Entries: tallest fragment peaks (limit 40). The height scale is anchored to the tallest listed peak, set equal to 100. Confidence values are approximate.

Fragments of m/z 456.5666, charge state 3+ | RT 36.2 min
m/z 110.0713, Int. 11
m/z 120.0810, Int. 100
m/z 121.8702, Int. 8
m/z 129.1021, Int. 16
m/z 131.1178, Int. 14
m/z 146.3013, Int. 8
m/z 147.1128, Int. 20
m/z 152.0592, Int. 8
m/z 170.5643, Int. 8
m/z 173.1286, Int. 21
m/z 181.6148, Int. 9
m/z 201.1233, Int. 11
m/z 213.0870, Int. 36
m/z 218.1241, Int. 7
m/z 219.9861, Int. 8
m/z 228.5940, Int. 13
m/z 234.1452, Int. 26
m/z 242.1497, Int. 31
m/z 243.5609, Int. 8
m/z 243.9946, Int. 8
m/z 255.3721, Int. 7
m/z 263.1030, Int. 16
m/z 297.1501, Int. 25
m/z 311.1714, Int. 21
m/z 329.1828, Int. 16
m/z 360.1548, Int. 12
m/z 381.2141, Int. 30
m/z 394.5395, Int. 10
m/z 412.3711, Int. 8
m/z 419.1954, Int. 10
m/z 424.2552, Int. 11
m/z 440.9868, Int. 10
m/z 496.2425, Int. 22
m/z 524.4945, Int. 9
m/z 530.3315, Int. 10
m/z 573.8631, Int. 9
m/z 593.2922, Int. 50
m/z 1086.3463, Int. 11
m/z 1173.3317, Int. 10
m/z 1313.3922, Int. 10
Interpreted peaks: imm F 120.0810; y1-H2O 129.1021; y1 147.1128; SL-CO internal 173.1286; SL internal 201.1233; PD internal 213.0870; y2 234.1452; b2 242.1497; FD internal 263.1030; y5^2 297.1501; b3-H2O 311.1714; b3 329.1828; PDF internal 360.1548; y3 381.2141; b4-H2O 424.2552; y4 496.2425; y5 593.2922
Potential peptides:
#1 LQSLFDAPDFSK | high, 99%
Theoretical neutral mass: 1366.6769 Da
Error: +0.8 ppm
Bonds covered: 7 of 11
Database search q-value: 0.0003
Protein: Pigment epithelium-derived factor (SERPINF1, Q95121)
Precursor neutral mass: 1366.678 Da
Residues the ladder does not order: L1-Q2, L4-A7

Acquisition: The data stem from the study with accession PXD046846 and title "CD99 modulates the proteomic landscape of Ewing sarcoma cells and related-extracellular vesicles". Source organism: Homo sapiens. Experimental condition: strain: TC-71; material: extracellular vesicles from cell culture medium; health: Ewing sarcoma; medium: IMDM with 10% vesicle-depleted fetal bovine serum; time: 24 h conditioning; extract: RIPA lysate, tryptic digest. Digestion protease: trypsin. The instrument used was Q Exactive.